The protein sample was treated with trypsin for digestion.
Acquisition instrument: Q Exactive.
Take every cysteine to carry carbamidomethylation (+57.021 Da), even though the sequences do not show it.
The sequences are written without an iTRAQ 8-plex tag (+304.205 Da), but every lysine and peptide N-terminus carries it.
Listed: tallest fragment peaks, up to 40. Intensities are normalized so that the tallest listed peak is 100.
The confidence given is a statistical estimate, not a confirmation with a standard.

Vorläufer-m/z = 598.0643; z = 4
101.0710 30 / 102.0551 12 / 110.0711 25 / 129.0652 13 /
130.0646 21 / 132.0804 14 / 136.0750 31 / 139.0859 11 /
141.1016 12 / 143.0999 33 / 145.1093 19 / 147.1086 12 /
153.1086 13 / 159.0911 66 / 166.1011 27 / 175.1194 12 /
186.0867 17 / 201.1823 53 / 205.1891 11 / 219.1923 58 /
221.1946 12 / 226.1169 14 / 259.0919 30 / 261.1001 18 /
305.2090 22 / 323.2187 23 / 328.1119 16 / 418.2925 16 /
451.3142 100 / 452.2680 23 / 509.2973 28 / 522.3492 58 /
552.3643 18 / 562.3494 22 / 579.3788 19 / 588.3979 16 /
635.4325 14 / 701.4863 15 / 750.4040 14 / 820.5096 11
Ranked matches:
1) FGPSGFNADVQEAWQK 90%
Modifications: only the fixed ones
Chemical formula: C95[13C]14H161N27[15N]2O31
Error: -1.8 ppm
Cleavages seen: 4 of 15
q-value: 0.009
Matched peaks:
101.07  immonium Q
102.06  immonium E
159.09  immonium W
451.31  y(1)+
509.30  b(2)+
562.35  y(2)-NH3+
579.38  y(2)+
750.40  b(5)+